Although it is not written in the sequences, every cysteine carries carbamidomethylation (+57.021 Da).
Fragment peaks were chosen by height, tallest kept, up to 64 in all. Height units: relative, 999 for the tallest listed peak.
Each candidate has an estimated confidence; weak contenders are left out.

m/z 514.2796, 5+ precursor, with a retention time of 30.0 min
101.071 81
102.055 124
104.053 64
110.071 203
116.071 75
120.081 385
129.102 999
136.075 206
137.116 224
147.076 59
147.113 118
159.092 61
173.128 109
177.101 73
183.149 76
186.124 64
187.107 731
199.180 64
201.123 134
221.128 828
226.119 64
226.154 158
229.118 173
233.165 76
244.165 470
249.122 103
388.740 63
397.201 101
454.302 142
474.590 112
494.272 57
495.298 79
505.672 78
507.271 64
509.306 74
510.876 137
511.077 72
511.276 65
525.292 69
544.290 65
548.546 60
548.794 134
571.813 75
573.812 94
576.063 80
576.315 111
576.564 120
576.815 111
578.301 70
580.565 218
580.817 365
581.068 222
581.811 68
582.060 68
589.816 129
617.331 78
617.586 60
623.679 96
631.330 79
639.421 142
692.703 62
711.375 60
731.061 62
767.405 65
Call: TFKGRGITGVEDKESWHGKPLPK
Match confidence: 99%
Other contenders: none in contention
Modified residues: none
Chemical formula: C116H183N33O33
Precursor error: -1.6 ppm
Intensity explained: 53%
Backbone bonds with an ion: 11 of 22
Protein: Transketolase (TKT, P29401)
Location: 242-264
Protein's organism: Homo sapiens
Explained peaks: y1-H2O 129.102 | a2 221.128 | y2 244.165 | imm. F 120.081 | y10-H2O++ 580.817 | imm. H 110.071 | y2-H2O 226.154 | y4 454.302 | y6 639.421 | p-NH3^5 510.876 | y10++ 589.816 | imm. E 102.055 | y1 147.113 | y12+++ 474.590 | b2 249.122 | b11++ 573.812 | b12++ 631.330 | p-NH3^5 13C 511.077 | y9++ 525.292 | p-NH3^5 13C2 511.276 | y7++ 388.740 | y20+++ 731.061 | imm. W 159.092 | y12++ 711.375

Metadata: Biological source: Homo sapiens. Conditions of this sample: material: cell lysate; method: SILAC, Q Exactive; silac pair: MCF-10A vs MCF-7. The protease here was trypsin. Peptides were fragmented with HCD.